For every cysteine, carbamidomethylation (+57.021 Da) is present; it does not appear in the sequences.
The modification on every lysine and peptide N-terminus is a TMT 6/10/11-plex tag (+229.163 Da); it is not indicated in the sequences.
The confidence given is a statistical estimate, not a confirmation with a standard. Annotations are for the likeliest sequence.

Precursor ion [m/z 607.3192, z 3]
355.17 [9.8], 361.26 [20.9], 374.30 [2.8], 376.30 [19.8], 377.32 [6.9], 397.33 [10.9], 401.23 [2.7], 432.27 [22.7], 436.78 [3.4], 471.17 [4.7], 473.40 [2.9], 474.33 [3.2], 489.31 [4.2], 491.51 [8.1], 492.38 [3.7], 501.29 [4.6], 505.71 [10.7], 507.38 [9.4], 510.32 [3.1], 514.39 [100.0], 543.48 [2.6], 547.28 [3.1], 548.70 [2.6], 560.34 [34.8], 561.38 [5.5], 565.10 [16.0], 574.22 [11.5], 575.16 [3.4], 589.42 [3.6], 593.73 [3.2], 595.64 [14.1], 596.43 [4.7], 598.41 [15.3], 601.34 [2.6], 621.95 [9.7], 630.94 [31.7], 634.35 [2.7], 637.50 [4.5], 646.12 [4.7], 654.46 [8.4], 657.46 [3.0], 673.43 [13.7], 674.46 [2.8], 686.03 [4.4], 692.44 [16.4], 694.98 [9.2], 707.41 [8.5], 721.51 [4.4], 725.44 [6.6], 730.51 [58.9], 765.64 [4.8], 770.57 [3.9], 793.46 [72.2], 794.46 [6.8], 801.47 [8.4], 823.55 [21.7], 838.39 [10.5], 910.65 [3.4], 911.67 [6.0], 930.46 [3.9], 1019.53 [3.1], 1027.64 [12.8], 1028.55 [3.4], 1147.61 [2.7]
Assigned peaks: y8^2 514.39, b5 793.46, b11^2 730.51, y4 560.34, y3 432.27, b12^2 823.55, y2 361.26, b4 692.44, y9^2 565.10, y5 673.43, y8 1027.64, b8^2 574.22, b5^2 397.33, b10^2 694.98, y6 801.47, b5 13C 794.46, b7-H2O^2 501.29, y7 930.46, b6-H2O^2 436.78, y8 13C 1028.55, b2 474.33, b7^2 510.32, b7 1019.53, y6^2 401.23, b8 1147.61
Top hit: IMSMTPEQLQAWR
ID confidence: very strong
PTMs: only the fixed ones
Calculated monoisotopic mass: 1818.9324 Da
Error: +1.9 ppm
Cleavages seen: 10 of 12
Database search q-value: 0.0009
Protein: Splicing factor 3B subunit 1 (SF3B1, O75533)
Residues: 375-387
Organism: Homo sapiens
Neutral mass: 1818.936 Da
Cleavage: one end was not made by the enzyme
Stretches of unproven order: I1-M2, S3-M4

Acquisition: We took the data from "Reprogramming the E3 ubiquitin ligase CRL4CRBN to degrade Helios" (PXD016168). The sample comes from Homo sapiens. Sample details: run type: fraction series; strain: Jurkat; material: cells; health: T-cell acute lymphoblastic leukemia cell line; time: 4 hours; tmt channels: vehicle (DMSO) x3, ALV1 1 µM, ALV2 1 µM; fraction: 22. The proteins underwent trypsin digestion. For these measurements the instrument was Orbitrap Fusion Lumos and fragmentation was done by CID. Fragment m/z values are accurate only to about 0.5.